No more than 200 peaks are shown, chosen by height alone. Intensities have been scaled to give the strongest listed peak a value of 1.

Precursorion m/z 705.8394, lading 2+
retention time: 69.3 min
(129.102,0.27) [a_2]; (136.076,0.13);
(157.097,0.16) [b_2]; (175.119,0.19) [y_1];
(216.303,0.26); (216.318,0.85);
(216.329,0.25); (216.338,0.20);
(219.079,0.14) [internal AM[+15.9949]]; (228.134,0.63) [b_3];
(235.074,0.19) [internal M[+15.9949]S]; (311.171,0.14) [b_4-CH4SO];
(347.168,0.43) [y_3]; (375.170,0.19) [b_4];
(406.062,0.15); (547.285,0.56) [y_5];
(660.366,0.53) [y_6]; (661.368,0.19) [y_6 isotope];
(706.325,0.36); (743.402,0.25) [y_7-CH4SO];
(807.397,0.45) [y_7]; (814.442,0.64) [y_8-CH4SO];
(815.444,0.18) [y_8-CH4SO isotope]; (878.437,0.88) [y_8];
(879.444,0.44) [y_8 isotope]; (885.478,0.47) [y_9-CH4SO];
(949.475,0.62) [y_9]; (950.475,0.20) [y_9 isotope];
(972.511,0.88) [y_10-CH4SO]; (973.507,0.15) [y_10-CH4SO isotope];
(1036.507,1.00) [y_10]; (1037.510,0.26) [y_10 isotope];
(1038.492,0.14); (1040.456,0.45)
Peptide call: VGAM[+15.9949]SAAM[+15.9949]LSLGDR
Confidence in the match: 0.99
Elemental formula: C56H99N17O21S2 | Monoisotopic mass: 1409.6643 Da | Matched intensity: 78% | Bonds covered: 10 of 13 | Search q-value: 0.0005 | Observed mass: 1409.664 Da | Residues the ladder does not order: V1-G2, S10-L11, G12-D13

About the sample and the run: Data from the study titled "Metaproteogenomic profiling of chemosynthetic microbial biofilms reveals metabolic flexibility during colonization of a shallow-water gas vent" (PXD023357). Conditions of this sample: organism: microbial mat metagenome (Epsilon- and Gammaproteobacteria); material: filamentous microbial biofilm; setting: shallow-water marine gas vent, about 3 m depth; extract: total protein, Laemmli buffer and urea, in-gel trypsin digest; method: label-free nanoLC-MS/MS, C18, Q Exactive HF, data-dependent acquisition. The protease here was trypsin.